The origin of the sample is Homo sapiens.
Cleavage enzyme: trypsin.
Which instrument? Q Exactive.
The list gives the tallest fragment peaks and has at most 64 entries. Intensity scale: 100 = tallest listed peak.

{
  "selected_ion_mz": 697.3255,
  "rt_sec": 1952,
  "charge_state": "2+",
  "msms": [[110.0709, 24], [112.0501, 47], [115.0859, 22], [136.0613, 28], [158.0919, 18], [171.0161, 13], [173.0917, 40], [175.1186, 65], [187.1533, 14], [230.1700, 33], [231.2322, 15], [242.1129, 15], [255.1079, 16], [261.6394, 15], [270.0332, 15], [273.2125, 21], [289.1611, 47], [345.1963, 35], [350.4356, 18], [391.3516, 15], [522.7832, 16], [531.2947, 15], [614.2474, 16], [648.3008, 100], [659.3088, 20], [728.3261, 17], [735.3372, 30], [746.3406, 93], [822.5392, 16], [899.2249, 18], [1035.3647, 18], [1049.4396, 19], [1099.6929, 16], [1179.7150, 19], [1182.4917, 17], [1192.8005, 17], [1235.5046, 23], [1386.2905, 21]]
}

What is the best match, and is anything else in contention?
[+229.1629]-DSTDSPGSENR
Probability correct: 0.95

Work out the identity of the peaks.
y1 (175.1186); y2 (289.1611); y6 (659.3088); y7 (746.3406); y10 (1049.4396); b1 (345.1963); b4 (648.3008); b5 (735.3372); y1-NH3 (158.0919); y7-H2O (728.3261); int(SPG) (242.1129); tag ion (230.1700)